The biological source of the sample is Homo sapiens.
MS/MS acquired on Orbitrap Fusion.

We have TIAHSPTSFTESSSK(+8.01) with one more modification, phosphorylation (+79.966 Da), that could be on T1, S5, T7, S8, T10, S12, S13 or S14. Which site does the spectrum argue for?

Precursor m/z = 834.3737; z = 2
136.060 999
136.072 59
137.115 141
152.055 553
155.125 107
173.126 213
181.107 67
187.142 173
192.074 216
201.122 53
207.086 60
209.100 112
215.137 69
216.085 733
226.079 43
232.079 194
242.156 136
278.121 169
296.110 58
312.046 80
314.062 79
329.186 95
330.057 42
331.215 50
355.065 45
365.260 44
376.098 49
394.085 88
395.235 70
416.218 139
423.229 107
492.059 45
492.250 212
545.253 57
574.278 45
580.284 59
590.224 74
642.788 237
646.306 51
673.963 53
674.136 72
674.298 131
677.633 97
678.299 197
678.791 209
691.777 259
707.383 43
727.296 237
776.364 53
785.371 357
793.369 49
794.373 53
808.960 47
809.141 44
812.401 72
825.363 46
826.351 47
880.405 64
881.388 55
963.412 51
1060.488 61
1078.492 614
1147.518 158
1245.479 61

b5 at 590.224 and y10 at 1078.492 can be explained by S5 but not by T7. Localization to S5 is in line with b5 at 590.224, y8 at 880.405 and y10 at 1078.492; localization to S8 is not. The fragment evidence, b4 at 423.229, y12²⁺ at 691.777 and y13²⁺ at 727.296, agrees with S5 but not with T1. The modification is assigned to S5: TIAHS(+79.97)PTSFTESSSK(+8.01).

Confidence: 99%
Interpreted peaks: y1-H2O (137.115) | y1 (155.125) | int(AH-CO) (181.107) | a2 (187.142) | int(AH) (209.100) | b2 (215.137) | y2 (242.156) | y3 (329.186) | int(AHS(+79.97)) (376.098) | a4 (395.235) | y4 (416.218) | b4 (423.229) | b5-H3PO4 (492.250) | y5 (545.253) | b5 (590.224) | y12-H3PO4²⁺ (642.788) | y6 (646.306) | y13-H3PO4²⁺ (678.299) | y13-H3PO4²⁺ M+1 (678.791) | y12²⁺ (691.777) | y13²⁺ (727.296) | precursor-H3PO4²⁺ (785.371) | y7 (793.369) | precursor-H2O²⁺ (825.363) | y8 (880.405) | y10-H2O (1060.488) | y10 (1078.492) | y11-H3PO4 (1147.518) | y11 (1245.479)